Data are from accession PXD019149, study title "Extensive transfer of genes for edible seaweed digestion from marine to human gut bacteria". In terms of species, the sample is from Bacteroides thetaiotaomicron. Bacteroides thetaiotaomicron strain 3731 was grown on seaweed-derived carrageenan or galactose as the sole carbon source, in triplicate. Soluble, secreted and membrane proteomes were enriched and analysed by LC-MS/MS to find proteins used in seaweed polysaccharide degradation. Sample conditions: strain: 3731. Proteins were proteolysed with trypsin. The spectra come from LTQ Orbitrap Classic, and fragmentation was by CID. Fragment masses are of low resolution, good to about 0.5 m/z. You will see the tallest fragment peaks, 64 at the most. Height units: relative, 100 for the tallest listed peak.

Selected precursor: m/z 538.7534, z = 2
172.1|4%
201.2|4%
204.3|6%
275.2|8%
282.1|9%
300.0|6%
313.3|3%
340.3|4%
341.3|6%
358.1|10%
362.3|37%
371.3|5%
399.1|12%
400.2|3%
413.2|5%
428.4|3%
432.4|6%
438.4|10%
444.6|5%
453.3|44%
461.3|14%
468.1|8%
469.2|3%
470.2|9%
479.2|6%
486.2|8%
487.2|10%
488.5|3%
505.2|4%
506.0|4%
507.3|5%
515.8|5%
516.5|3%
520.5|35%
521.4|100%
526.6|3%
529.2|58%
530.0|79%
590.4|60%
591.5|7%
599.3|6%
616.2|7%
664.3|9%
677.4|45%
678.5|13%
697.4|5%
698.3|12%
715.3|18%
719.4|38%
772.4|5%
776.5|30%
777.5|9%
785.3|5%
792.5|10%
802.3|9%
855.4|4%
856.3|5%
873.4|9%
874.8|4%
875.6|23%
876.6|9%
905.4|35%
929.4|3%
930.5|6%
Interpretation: GNWEEVSAGK [confident, 99%]
Calculated monoisotopic mass: 1075.4934 Da
Precursor error: -1.1 ppm
Intensity explained: 49%
Ion assignments: y2+ 204.3, y3+ 275.2, y4+ 362.3, y5+ 461.3, y6+ 590.4, y7+ 719.4, y8+ 905.4, y8++ 453.3, b2+ 172.1, b3+ 358.1, b4+ 487.2, b5+ 616.2, b6+ 715.3, b7+ 802.3, b8+ 873.4, b9+ 930.5, b3-NH3+ 341.3, b4-NH3+ 470.2, b5-NH3+ 599.3, b6-H2O+ 697.4, b6-NH3+ 698.3, b7-NH3+ 785.3, b8-H2O+ 855.4, b8-NH3+ 856.3, p-H2O++ 530.0, y6+ iso1 591.5